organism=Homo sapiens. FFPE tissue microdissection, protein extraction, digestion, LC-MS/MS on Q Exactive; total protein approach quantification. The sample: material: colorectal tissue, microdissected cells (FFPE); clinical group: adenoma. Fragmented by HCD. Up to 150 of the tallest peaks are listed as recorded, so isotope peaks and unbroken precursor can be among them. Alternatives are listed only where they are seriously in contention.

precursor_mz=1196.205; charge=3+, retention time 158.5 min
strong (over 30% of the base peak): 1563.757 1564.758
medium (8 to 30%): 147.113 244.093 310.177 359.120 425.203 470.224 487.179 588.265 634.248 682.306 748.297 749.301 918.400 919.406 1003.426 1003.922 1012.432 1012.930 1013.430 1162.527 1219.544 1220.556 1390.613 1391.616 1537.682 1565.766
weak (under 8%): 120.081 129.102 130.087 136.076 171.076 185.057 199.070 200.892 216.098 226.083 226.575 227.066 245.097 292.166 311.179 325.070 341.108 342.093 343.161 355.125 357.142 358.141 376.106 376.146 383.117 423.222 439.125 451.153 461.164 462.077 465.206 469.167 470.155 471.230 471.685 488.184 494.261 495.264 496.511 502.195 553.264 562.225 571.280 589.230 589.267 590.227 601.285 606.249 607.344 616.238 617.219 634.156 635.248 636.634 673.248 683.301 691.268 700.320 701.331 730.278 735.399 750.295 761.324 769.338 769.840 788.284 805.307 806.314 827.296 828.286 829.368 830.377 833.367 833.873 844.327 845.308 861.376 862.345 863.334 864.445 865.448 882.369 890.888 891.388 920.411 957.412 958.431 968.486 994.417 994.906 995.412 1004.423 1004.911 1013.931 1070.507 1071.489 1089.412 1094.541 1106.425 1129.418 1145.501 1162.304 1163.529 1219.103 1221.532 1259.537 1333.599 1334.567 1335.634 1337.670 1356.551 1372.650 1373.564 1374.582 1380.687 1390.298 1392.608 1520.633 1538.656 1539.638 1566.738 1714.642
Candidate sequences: {"KVQC(+57.02)DVSVGFIC(+57.02)K(+42.01)NEDQFGNGPFGLC(+57.02)YDYK": "45%", "(+42.01)-KVQC(+57.02)DVSVGFIC(+57.02)KNEDQFGNGPFGLC(+57.02)YDYK": "25%", "K(+42.01)VQC(+57.02)DVSVGFIC(+57.02)KNEDQFGNGPFGLC(+57.02)YDYK": "20%"}
From protein: Mucin-2 (MUC2, Q02817)
Species: Homo sapiens
Peak labels under the best match: y1 147.113, y2 310.177, y3 425.203, y4 588.265, y5 748.297, y6 861.376, y7 918.400, y9 1162.527, y10 1219.544, y11 1333.599, y12 1390.613, y13 1537.682, y13(2+) 769.338, y14(2+) 833.367, y15(2+) 890.888, y17(2+) 1012.432, b13 1563.757, y1-H2O 129.102, y1-NH3 130.087, y2-H2O 292.166, y5-H2O 730.278, y9-NH3 1145.501, y12-NH3 1373.564, y13-NH3 1520.633, y15-NH3(2+) 882.369, y17-H2O(2+) 1003.426, y17-NH3(2+) 1003.922, internal-NE-CO 216.098, internal-NE-H2O 226.083, internal-NE 244.093, internal-NED-H2O 341.108, internal-NED 359.120, internal-C(+57.02)YD 439.125, internal-NEDQ 487.179, Imm-F 120.081, Imm-Y 136.076, internal-NE M+1 245.097, y2 M+1 311.179, internal-NEDQ M+1 488.184, y4 M+1 589.267, y5 M+1 749.301, y13(2+) M+1 769.840, y14(2+) M+1 833.873, y7 M+1 919.406, y7 M+2 920.411, y17-NH3(2+) M+1 1004.423, y17(2+) M+1 1012.930, y17(2+) M+2 1013.430, y17(2+) M+3 1013.931, y9 M+1 1163.529, y10 M+1 1220.556, y12 M+1 1391.616, y12 M+2 1392.608, b13 M+1 1564.758, b13 M+2 1565.766